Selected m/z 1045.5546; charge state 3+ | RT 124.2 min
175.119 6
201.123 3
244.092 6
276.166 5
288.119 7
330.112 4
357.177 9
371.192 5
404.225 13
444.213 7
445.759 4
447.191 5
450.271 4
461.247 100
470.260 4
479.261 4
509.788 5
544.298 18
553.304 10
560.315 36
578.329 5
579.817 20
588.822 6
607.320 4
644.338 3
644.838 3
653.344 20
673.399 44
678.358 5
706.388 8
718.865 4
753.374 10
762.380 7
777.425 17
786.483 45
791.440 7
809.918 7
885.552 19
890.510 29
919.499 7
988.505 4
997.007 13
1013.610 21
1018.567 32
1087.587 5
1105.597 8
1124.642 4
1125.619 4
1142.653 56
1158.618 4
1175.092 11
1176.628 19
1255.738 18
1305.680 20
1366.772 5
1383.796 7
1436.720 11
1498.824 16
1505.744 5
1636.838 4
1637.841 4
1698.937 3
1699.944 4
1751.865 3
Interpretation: PVGPVQQALQSAEMSLDQIEQVILVGGATR [low]; VPGPVQQALQSAEMSLDQIEQVILVGGATR [very low]
Identified fragments, taking the likeliest candidate:
175.119  y1
276.166  y2
404.225  y4
461.247  y5
560.315  y6
673.399  y7
786.483  y8
885.552  y9
1013.610  y10
1142.653  y11
1255.738  y12
1383.796  y13
1498.824  y14
1698.937  y16
450.271  b5
578.329  b6
706.388  b7
777.425  b8
890.510  b9
1018.567  b10
1105.597  b11
1176.628  b12
1305.680  b13
1436.720  b14
1636.838  b16
1751.865  b17
1124.642  y11-H2O
1125.619  y11-NH3
1366.772  y13-NH3
1087.587  b11-H2O
1158.618  b12-H2O
1505.744  b15-H2O
201.123  internal-SL
244.092  internal-DQ
288.119  internal-SAE
357.177  internal-LDQ
371.192  internal-QIE
447.191  internal-MSLD
470.260  internal-LDQI
1637.841  b16 isotope
1699.944  y16 isotope

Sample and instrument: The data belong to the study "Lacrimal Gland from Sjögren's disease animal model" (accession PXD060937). The sample was sourced from Mus musculus. Recorded for this sample: material: lacrimal gland; strain: BALB/c; health: healthy control; time: 38 weeks of age; extract: urea lysate, S-Trap tryptic digest. Protease for the digest: trypsin. Mass spectrometer: Orbitrap Fusion ETD. Fragmentation method: HCD.